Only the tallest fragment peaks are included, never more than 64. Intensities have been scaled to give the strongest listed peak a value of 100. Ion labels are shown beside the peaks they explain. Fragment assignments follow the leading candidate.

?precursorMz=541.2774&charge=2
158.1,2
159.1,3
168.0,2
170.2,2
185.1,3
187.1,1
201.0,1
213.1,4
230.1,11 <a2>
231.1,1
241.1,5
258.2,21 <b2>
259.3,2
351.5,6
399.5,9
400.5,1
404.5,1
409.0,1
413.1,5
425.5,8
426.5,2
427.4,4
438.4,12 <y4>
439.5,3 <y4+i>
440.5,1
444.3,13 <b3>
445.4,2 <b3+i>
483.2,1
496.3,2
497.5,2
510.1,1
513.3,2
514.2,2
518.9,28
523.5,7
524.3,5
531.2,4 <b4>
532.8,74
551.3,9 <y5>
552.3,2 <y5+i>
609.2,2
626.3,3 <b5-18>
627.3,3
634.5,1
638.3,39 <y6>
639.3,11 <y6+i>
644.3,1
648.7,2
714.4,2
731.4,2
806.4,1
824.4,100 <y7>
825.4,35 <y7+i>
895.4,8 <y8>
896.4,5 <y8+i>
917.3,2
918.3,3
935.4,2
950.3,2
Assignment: WAWSISGFK
Est. probability: 99%
Also possible: none in contention
Modified residues: none | Formula: C54H72N12O12 | Precursor mass error: +0.9 ppm | Cleavages seen: 5 of 8 | Neutral mass: 1080.540 Da | Stretches of unproven order: S6-K9

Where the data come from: The sample originates from Bemisia tabaci. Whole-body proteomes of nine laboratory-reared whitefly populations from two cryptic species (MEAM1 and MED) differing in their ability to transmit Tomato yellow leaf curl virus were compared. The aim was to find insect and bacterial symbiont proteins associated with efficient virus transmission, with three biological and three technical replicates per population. Conditions of this sample: material: whole adult insects; medium: cotton seedlings. Peptides were generated by digestion with trypsin. Analysis was carried out on LTQ Orbitrap Velos. Fragments were measured at unit resolution, so match them within 0.5 m/z.